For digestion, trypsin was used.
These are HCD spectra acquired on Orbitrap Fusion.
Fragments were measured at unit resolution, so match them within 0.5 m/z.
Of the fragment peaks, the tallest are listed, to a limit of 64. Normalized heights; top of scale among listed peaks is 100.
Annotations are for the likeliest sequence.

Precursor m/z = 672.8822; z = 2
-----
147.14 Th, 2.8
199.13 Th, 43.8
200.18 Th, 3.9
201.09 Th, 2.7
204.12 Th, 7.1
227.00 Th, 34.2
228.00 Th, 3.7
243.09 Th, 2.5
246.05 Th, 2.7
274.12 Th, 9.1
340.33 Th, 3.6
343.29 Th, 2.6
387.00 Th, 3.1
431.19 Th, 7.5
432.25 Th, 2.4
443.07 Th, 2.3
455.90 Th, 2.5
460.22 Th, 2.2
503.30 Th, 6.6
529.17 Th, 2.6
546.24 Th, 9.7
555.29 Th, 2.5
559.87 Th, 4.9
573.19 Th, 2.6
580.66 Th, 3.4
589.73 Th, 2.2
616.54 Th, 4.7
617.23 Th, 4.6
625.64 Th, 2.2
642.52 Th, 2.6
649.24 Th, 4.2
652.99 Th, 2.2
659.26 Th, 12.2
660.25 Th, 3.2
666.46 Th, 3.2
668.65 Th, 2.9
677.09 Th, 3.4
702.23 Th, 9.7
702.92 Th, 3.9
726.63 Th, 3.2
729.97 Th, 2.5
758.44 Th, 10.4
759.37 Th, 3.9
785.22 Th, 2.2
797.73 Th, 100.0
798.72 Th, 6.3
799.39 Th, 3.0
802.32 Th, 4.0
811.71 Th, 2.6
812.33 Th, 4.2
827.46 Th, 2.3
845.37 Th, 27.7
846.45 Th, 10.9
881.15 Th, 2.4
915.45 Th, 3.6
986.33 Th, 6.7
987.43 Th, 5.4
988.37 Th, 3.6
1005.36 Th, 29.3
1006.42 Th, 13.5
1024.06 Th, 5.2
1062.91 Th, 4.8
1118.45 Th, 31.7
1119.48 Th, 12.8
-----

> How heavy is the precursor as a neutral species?
It comes to 1343.750 Da, via (m/z − 1.00728) × 2.

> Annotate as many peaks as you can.
* 147.14 = y1
* 204.12 = y2
* 431.19 = y4
* 546.24 = y5
* 659.26 = y6
* 758.44 = y7
* 845.37 = y8
* 1005.36 = y9
* 503.30 = y9++
* 1118.45 = y10
* 227.00 = b2
* 799.39 = b7
* 529.17 = y5-NH3
* 827.46 = y8-H2O
* 199.13 = a2
* 432.25 = y4 M+1
* 660.25 = y6 M+1
* 759.37 = y7 M+1
* 846.45 = y8 M+1
* 1006.42 = y9 M+1
* 1119.48 = y10 M+1

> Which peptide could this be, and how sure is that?
IIIC(cam)SVIDNIGK
Match confidence: 99%
Other possibilities: none found

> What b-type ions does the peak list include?
b2 and b7.

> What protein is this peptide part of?
N-acetyl-gamma-glutamyl-phosphate reductase (argC, D6GTX7), residues 309 to 320.

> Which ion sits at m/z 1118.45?
The peak at m/z 1118.45 is the ion y10, which here means the last 10 residues (ICSVIDNIGK), charge 1+.